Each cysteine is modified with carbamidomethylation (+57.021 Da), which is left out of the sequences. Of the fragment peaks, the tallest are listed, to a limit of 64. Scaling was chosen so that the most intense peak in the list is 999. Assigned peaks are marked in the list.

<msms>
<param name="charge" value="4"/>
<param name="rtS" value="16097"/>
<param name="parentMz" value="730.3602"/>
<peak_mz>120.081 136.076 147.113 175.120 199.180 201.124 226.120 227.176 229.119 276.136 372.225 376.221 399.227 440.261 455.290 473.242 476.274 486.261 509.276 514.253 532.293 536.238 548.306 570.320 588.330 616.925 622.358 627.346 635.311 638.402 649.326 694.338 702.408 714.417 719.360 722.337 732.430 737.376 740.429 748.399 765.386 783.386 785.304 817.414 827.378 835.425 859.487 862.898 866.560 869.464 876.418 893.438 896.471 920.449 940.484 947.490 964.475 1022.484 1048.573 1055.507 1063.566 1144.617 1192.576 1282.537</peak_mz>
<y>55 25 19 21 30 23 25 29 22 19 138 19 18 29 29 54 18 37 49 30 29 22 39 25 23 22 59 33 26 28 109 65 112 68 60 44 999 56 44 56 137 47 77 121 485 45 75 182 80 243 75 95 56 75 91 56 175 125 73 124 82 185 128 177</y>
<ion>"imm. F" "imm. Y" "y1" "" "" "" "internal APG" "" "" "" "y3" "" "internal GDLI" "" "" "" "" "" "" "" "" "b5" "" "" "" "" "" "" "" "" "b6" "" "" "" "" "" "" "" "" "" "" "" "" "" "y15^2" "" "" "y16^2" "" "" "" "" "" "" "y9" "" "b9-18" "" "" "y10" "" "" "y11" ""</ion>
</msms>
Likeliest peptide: YSGDLIVFSVLAPGCFHDAPNASQPQK (very likely)
Modifications: only the fixed ones | Molecular formula: C131H196N34O40S | Monoisotopic mass: 2917.4069 Da | Error: +1.6 ppm | Cleavages seen: 9 of 26 | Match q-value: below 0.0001 | Observed mass: 2917.412 Da | Residues the ladder does not order: Y1-L5, V7-L11, P13-F16, A19-Q24, P25-Q26

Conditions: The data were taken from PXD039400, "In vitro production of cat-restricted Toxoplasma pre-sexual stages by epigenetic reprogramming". The study's record names Homo sapiens and Toxoplasma gondii RH. Peptides were generated by digestion with trypsin. Data were collected on Q Exactive HF.